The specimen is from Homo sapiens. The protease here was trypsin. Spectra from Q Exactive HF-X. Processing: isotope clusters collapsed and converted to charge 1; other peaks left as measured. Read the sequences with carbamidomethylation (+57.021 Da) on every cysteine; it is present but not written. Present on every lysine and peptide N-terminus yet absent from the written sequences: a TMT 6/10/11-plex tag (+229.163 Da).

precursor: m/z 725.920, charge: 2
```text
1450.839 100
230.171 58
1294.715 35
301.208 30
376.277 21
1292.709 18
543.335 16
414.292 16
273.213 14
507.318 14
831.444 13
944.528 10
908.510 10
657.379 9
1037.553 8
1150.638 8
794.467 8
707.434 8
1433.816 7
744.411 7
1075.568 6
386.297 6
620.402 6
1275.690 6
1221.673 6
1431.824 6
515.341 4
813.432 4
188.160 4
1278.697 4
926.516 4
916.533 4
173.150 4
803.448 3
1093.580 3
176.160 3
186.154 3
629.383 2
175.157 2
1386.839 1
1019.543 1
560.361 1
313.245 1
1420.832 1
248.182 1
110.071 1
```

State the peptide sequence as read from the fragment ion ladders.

Precursor m/z = 725.920, charge = 2+, neutral mass = 1449.825 Da.

y series, reading in from the C-terminus, initial value water plus a proton (19.018):
y1 376.277: +357.259 = K(+229.16)
y2 507.318: +131.041 = M
y3 620.402: +113.084 = L/I
y4 707.434: +87.032 = S
y5 794.467: +87.033 = S
y6 908.510: +114.043 = N
y7 1037.553: +129.043 = E
y8 1150.638: +113.085 = L/I
Last y -> MH+ (whole peptide): 300.19 = A with the terminal +229.16

b series | from N-terminus | start H+ (1.007):
b1 301.208: +300.201 = A with the terminal +229.16
b2 414.292: +113.084 = L/I
b3 543.335: +129.043 = E
b4 657.379: +114.044 = N
b5 744.411: +87.032 = S
b6 831.444: +87.033 = S
b7 944.528: +113.084 = L/I
b8 1075.568: +131.040 = M
How far from the last b ion to MH+ minus water? 357.25 = K(+229.16)

ALENSSLMK, calculated mass 1449.827 Da, is the peptide that was matched. The mass differences alone cannot distinguish L from I.

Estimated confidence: 99%
Fragment matches: tag ion (230.171), a1 (273.213), b1 (301.208), y1 (376.277), a2 (386.297), b2 (414.292), y2 (507.318), a3 (515.341), b3 (543.335), y3 (620.402), a4 (629.383), b4 (657.379), y4 (707.434), b5 (744.411), y5 (794.467), a6 (803.448), b6-18 (813.432), b6 (831.444), y6 (908.510), a7 (916.533), b7-18 (926.516), b7 (944.528), y7-18 (1019.543), y7 (1037.553), b8 (1075.568), y8 (1150.638), precursor (1450.839)